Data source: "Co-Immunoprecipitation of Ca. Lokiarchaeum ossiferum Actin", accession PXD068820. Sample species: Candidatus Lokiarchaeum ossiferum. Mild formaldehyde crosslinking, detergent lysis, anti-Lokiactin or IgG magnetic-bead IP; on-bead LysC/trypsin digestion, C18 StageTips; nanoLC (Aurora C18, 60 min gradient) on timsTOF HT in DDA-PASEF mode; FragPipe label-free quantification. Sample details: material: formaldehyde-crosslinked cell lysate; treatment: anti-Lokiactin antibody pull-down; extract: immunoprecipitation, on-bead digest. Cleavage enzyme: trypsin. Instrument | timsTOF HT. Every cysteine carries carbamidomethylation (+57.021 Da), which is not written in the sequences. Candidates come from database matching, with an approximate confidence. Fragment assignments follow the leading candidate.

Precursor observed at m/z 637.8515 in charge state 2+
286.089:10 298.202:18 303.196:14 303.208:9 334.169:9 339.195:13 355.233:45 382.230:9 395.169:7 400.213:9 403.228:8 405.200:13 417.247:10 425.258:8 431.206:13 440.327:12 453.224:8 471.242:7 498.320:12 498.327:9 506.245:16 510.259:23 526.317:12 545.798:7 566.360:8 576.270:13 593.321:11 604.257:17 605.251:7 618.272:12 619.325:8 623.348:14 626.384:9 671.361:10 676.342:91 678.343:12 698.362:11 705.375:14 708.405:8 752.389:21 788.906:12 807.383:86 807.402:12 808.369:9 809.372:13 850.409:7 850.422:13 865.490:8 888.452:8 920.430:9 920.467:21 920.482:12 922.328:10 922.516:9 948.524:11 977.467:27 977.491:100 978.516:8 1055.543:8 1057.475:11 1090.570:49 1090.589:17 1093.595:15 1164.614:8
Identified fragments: y3 +VGK (303.208); y4 +N (417.247); y6 +AM (619.325); y7 +G (676.342); y8 +M (807.383); y9 +L (920.467); y10 +G (977.491); y11 +L (1090.570); y11²⁺ (545.798); b4 (355.233); y4-NH3 (400.213)
Ranked matches:
#1 AILGLMGAMNVGK - 99%
Modified residues: none
Monoisotopic mass: 1273.6886 Da
Precursor mass error: -0.2 ppm
Share of listed intensity explained: 41%
Bonds covered: 8 of 12
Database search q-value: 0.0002
Protein's organism: Candidatus Lokiarchaeum
Stretches of unproven order: A1-I2, A8-M9, V11-K13